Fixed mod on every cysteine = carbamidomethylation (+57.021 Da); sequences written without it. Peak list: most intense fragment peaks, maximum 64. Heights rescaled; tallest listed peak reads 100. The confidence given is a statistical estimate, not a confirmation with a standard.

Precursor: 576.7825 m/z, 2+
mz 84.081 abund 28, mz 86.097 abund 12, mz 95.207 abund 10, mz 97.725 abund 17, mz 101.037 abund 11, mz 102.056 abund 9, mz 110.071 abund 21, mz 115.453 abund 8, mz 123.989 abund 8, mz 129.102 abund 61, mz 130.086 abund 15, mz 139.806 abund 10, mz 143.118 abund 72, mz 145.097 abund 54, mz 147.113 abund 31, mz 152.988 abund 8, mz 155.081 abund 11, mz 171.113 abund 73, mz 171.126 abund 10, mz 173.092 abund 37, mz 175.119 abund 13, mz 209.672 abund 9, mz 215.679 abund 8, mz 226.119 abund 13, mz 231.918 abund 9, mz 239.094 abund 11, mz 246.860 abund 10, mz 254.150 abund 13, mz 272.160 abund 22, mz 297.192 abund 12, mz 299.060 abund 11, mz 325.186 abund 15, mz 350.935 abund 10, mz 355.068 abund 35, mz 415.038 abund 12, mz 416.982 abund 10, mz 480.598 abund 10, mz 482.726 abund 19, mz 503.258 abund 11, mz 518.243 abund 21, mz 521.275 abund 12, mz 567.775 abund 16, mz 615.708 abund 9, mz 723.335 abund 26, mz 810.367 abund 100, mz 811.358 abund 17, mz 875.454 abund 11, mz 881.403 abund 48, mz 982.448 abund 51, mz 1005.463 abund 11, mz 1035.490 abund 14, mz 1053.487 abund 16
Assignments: 147.113: y1 +K | 521.275: y4 +CTI | 723.335: y6 +SD | 810.367: y7 +S | 881.403: y8 +A | 982.448: y9 +T | 1053.487: y10 +A | 171.113: b2 +VA | 272.160: b3 +T | 129.102: y1-H2O | 130.086: y1-NH3 | 482.726: y9-H2O(2+) | 518.243: y10-H2O(2+) | 254.150: b3-H2O | 325.186: b4-H2O | 143.118: a2 | 567.775: parent-H2O(2+) | 145.097: int. AT-CO | 155.081: int. AT-H2O | 173.092: int. AT | 84.081: K-NH3 immonium | 86.097: L/I immonium
Suggested sequence: VATASSDCTIK (0.99)
Modifications: only the fixed ones
Precursor mass error: +1.0 ppm
Cleavages seen: 7 of 10
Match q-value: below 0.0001
Source protein: Protein transport protein SEC13 homolog A (SEC13A, Q9SRI1)
Protein's organism: Arabidopsis thaliana

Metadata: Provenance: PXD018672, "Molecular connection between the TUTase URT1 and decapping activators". In terms of species, the sample is from Arabidopsis thaliana. Protein digestion was performed with trypsin.